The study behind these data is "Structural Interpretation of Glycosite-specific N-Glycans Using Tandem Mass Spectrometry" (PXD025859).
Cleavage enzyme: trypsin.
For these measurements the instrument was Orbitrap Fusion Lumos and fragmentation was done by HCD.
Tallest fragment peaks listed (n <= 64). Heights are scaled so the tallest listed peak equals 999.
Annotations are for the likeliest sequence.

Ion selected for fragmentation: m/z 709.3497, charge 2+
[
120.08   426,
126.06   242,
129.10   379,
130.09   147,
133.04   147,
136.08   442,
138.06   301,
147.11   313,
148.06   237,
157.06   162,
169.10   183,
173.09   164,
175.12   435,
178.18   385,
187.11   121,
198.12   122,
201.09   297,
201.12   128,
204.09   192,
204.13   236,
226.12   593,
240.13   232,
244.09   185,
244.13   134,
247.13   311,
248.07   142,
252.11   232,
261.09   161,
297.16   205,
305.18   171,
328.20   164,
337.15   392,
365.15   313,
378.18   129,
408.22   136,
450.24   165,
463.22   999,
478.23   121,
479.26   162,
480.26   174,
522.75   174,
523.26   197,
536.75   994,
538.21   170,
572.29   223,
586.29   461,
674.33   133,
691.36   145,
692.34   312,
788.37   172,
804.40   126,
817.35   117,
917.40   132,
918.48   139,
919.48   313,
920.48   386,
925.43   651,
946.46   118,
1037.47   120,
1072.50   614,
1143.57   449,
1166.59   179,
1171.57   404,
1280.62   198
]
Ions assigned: 463.22 [b8²⁺]; 536.75 [b9²⁺]; 925.43 [b8]; 1072.50 [b9]; 586.29 [b10²⁺]; 1143.57 [a10]; 120.08 [imm F]; 1171.57 [b10]; 247.13 [y2]; 148.06 [y1]; 252.11 [b2]; 1280.62 [y11]; 1166.59 [y10]
ID: HNFRPGTDFVVE
Probability correct: 0.99
Lower-ranked matches: none
Modifications: none
Molecular formula: C64H92N18O19
Monoisotopic mass: 1416.6786 Da
Mass error: +4.4 ppm
Explained intensity: 36%
Bond coverage: 6 of 11
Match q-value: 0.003
Species: Mus musculus
Termini: one end was not made by the enzyme
Order not shown by the fragments: F3-D8